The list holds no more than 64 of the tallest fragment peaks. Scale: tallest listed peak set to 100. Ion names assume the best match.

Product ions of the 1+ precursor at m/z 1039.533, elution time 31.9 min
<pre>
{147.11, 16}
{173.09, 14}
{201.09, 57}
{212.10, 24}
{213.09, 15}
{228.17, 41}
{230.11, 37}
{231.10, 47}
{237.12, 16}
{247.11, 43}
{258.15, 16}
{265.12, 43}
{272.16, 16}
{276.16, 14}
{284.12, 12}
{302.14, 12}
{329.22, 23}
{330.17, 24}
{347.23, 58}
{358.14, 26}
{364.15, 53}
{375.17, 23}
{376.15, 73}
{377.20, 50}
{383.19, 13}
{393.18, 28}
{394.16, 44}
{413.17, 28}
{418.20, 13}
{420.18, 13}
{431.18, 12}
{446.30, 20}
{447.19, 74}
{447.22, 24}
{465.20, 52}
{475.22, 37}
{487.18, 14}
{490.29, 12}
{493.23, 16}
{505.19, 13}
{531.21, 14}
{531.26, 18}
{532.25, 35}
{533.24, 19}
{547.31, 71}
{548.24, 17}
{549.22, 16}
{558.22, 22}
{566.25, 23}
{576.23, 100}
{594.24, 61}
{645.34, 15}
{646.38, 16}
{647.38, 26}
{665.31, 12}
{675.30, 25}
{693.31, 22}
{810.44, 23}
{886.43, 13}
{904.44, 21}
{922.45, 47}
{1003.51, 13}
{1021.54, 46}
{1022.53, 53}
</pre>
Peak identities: a2 = 173.09, b2 = 201.09, y3-H2O = 329.22, int(TEV) = 330.17, y3 = 347.23, b3 = 364.15, int(EYT-H2O) = 376.15, int(EYT) = 394.16, y4 = 446.30, b4-H2O = 447.19, b4 = 465.20, int(YTEV) = 493.23, a5 = 566.25, b5-H2O = 576.23, b5 = 594.24, a6 = 665.31, b6-H2O = 675.30, b6 = 693.31, b8-H2O = 904.44, b8 = 922.45
Sequence: AEYTEVKTV (very strong, 99%)
Modifications: none; Theoretical neutral mass: 1038.5233 Da; Intensity explained: 43%; Backbone bonds with an ion: 6 of 8; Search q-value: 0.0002; Observed mass: 1038.526 Da

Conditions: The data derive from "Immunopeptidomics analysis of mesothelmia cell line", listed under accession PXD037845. Sample from Homo sapiens. These are peptides measured without any protease digest. Which instrument? Orbitrap Fusion.